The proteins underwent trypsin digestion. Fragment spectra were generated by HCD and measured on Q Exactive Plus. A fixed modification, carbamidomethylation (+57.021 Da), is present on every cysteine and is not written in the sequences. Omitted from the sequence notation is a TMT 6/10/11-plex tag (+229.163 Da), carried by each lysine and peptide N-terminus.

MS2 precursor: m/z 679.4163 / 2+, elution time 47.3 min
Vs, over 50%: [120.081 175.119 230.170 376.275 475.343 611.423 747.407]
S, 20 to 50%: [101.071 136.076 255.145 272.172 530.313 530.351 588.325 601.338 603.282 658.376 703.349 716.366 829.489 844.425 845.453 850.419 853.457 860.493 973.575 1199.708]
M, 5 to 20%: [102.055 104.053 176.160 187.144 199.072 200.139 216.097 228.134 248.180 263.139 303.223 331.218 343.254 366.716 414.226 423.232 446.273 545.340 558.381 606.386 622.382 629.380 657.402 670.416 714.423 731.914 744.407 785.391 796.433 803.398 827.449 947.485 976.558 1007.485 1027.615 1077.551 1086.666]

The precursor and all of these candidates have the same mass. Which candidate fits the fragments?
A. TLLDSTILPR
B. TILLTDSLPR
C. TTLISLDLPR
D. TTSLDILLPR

D - TTSLDILLPR.

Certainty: 0.99
Labelled peaks: 230.17 = intact tag; 611.42 = y5; 747.41 = b5; 175.12 = y1; 255.15 = y2-NH3; 272.17 = y2; 973.58 = b7; 860.49 = b6; 331.22 = b1; 670.42 = precursor-H2O++; 1027.62 = y9; 1086.67 = b8; 303.22 = a1
Likely interfering peptide: DEEISQQFGNLVTLGR (3+, m/z 679.03): 446.27 = y4; 545.34 = y5; 603.28 = b3; 716.37 = b4; 803.40 = b5; 829.49 = y8; 976.56 = y9